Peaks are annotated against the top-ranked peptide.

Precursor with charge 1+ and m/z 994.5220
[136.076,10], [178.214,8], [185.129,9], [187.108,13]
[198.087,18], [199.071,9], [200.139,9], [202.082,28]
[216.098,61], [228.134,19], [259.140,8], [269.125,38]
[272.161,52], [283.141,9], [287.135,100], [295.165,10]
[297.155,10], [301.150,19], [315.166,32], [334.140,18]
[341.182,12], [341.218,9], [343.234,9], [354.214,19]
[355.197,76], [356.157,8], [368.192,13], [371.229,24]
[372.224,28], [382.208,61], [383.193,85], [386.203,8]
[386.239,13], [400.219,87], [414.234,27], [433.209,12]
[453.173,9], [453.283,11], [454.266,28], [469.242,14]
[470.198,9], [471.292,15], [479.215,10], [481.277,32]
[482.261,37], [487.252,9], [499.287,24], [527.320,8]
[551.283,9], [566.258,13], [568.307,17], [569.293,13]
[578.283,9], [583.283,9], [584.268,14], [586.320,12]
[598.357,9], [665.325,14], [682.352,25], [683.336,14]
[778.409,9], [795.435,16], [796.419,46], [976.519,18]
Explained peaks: y2 +LY at 295.165 | b2 +QS at 216.098 | b3 +A at 287.135 | b4 +L at 400.219 | b5 +V at 499.287 | b6 +S at 586.320 | y4-NH3 at 479.215 | y5-NH3 at 578.283 | b4-H2O at 382.208 | b4-NH3 at 383.193 | b5-H2O at 481.277 | b5-NH3 at 482.261 | b6-H2O at 568.307 | b6-NH3 at 569.293 | b7-H2O at 682.352 | b7-NH3 at 683.336 | b8-H2O at 795.435 | b8-NH3 at 796.419 | a3 at 259.140 | a4 at 372.224 | a5 at 471.292 | precursor-H2O at 976.519 | internal AL at 185.129 | internal VS at 187.108 | internal NL-CO at 200.139 | internal SN at 202.082 | internal NL at 228.134 | internal SAL at 272.161 | internal VSN-H2O at 283.141 | internal SNL-H2O at 297.155 | internal VSN at 301.150 | internal SNL at 315.166 | internal SALV at 371.229 | internal LVSN at 414.234 | imm Y at 136.076
Peptide candidates:
- QSALVSNLY, probability 99%
Modified residues: none; Calculated monoisotopic mass: 993.5131 Da; Precursor mass error: +1.6 ppm; Share of listed intensity explained: 70%; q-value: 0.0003; Neutral mass: 993.515 Da; Order not shown by the fragments: Q1-S2, L8-Y9

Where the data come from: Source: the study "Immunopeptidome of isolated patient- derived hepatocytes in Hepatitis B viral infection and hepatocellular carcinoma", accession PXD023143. Sampled organism(s): Homo sapiens. Sample conditions: extract: HLA-I bound peptides (immunoprecipitation). No protease digestion was performed before the peptides were measured. The measurements used Orbitrap Fusion Lumos as the mass spectrometer and HCD for fragmentation.